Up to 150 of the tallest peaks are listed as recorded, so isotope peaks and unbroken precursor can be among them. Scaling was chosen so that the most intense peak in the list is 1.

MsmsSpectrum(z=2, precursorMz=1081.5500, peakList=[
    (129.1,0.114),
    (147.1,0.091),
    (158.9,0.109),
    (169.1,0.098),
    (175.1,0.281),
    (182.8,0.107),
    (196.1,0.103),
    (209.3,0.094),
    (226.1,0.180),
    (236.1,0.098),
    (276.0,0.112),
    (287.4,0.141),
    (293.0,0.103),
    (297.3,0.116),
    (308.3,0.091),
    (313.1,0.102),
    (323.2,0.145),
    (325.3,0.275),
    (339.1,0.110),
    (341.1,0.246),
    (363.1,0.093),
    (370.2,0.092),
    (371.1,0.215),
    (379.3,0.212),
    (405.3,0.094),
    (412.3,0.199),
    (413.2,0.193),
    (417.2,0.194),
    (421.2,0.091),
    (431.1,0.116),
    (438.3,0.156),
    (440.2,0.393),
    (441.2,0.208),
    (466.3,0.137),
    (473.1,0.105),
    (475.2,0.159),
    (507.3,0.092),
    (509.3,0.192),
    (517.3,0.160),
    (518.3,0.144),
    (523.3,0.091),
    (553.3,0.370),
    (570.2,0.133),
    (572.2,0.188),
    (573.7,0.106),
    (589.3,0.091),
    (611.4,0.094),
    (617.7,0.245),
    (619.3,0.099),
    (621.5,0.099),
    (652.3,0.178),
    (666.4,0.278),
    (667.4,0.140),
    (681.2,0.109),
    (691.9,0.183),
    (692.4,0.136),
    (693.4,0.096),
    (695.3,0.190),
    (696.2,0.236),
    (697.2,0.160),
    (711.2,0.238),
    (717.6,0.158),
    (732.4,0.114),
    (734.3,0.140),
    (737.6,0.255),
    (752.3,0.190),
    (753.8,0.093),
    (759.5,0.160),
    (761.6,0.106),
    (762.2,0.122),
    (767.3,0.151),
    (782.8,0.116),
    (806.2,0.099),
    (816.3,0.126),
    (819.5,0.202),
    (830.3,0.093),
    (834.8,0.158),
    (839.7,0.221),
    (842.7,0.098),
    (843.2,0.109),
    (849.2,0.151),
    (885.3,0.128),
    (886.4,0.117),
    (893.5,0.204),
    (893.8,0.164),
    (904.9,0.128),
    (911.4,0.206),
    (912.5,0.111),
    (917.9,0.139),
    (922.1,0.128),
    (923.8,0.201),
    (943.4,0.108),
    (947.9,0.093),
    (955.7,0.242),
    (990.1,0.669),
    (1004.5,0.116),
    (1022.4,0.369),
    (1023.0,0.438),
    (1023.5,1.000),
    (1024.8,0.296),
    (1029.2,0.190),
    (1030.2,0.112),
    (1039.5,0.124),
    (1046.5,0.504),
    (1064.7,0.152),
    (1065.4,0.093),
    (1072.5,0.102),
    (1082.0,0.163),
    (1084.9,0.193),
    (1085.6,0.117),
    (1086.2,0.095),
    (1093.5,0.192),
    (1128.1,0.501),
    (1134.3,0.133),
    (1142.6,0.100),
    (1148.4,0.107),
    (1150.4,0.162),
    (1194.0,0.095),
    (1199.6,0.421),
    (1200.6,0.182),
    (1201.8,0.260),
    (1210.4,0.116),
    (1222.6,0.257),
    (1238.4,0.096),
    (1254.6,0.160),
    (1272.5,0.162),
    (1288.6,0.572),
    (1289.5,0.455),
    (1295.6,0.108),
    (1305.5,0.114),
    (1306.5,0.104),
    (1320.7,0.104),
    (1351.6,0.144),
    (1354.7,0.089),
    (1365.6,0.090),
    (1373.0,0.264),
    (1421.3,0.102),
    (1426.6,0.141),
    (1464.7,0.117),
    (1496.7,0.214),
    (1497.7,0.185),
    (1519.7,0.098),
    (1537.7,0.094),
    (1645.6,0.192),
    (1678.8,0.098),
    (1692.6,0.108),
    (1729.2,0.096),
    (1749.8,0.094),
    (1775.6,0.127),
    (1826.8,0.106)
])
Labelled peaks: y12 (1288.6), y12 isotope (1289.5), b12-NH3 (1199.6), b4 (440.2), b5 (553.3), b6 (666.4), b7 (737.6), b3 (341.1), y14 (1496.7), y14 isotope (1497.7), b12-NH3 isotope (1200.6), y4 (517.3), b3-H2O (323.2), b6 isotope (667.4), y1-H2O (129.1), p-H2O^2+ (1072.5), a3 (313.1), y3-H2O (370.2), y1 (147.1)
Likeliest peptide: DPQVLIAHPGMGNDSLEQLK, probability 0.99
PTMs: none; Molecular formula: C93H152N26O31S; Error: +0.8 ppm; Intensity explained: 18%; Organism: Trichodesmium erythraeum; Neutral mass: 2161.085 Da

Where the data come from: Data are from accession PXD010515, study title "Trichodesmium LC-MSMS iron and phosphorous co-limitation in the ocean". In terms of species, the sample is from Trichodesmium erythraeum IMS101. Sample details: strain: IMS101. The proteins had been digested by trypsin. MS instrument: Orbitrap Fusion. The fragment scans are low resolution (about ±0.5 m/z).